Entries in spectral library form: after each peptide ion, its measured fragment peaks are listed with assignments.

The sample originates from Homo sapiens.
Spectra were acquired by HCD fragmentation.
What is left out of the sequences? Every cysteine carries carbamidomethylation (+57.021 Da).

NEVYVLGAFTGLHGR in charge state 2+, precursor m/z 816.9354
110.07 281 imm. H
120.08 243 imm. F
136.08 78 imm. Y
200.14 67
215.14 85
216.10 64 a2
227.10 65
228.14 200
239.12 215
243.14 213
244.10 570 b2
244.17 224
263.14 79 int. VY
272.17 62
343.16 698 b3
355.20 72
357.18 63
485.29 86
506.23 250 b4
605.30 102 b5
640.36 202 y6
787.43 110 y7
807.37 226
853.46 190
858.46 208 y8
905.45 225
913.46 66
915.49 999 y9
976.41 82
1018.53 81
1028.57 802 y10
1030.58 77
1126.49 79
1127.64 268 y11
1276.64 87
1277.66 64
1290.71 527 y12
1393.64 66
1394.64 92
1424.48 65
Confidence: confident, 99%

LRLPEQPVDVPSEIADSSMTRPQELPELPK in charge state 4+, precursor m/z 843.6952
120.08 173
129.10 194 y1-H2O
136.08 314
147.11 225 y1
169.13 296 int. PV-CO
185.16 306
197.13 207 int. PV
244.17 631 y2
296.12 198 int. PSE-H2O
304.13 468
312.16 608 int. PVD
314.13 225 int. PSE
322.14 298
357.25 184 y3
369.22 176 b6++
417.74 175 b7++
524.79 255 b9++
574.33 187 b10++
583.35 220 y5
609.37 200 b5
696.43 147 y6
737.43 951 b6
742.37 390 y20+++
806.92 216 y14++
864.44 304 y15++
864.93 391
899.95 566 y16++
935.45 177
956.50 311 y17++
978.47 172
1048.58 999 b9
1051.55 142
1057.56 422
1058.01 405
1064.54 259 y19++
1113.06 955 y20++
1147.65 682 b10
1149.63 147
1220.60 283
1253.71 780
Confidence: confident, 99%